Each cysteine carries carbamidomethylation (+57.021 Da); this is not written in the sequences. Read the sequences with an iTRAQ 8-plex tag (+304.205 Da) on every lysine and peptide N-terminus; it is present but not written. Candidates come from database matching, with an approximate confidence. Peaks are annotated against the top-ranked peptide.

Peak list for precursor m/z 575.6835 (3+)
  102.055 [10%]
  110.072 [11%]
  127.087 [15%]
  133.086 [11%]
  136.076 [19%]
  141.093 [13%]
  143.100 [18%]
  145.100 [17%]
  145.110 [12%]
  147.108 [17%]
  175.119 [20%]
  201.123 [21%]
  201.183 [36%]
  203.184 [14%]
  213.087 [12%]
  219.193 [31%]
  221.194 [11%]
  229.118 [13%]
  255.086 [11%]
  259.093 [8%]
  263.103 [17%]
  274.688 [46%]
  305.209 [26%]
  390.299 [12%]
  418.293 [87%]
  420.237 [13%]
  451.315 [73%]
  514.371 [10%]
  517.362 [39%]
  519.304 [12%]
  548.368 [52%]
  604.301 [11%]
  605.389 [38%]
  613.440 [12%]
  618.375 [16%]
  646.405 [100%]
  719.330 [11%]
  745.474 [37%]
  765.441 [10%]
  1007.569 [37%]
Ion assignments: {"451.32": "y1 +K", "548.37": "y2 +P", "274.69": "y2^2", "605.39": "y3 +G", "418.29": "b1 +I", "517.36": "b2 +V", "646.41": "b3 +E", "745.47": "b4 +V", "1007.57": "b6 +FD", "390.30": "a1", "201.12": "internal VE-CO", "229.12": "internal VE", "263.10": "internal FD", "102.06": "Imm-E", "305.21": "tag ion"}
Best candidate: IVEVFDIGPK, probability 0.99
Mods: only the fixed ones
Chemical formula: C67[13C]14H133N17[15N]2O21
Monoisotopic mass: 1724.0334 Da
Intensity explained: 62%
Bond coverage: 8 of 9
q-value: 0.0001
Neutral mass: 1724.029 Da
Order not shown by the fragments: F5-D6

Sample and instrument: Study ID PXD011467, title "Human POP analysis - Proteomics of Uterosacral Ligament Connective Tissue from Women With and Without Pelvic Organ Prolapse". This sample is of Homo sapiens origin. Recorded for this sample: material: uterosacral ligament connective tissue. The peptides come from proteins digested with trypsin. MS instrument: Q Exactive.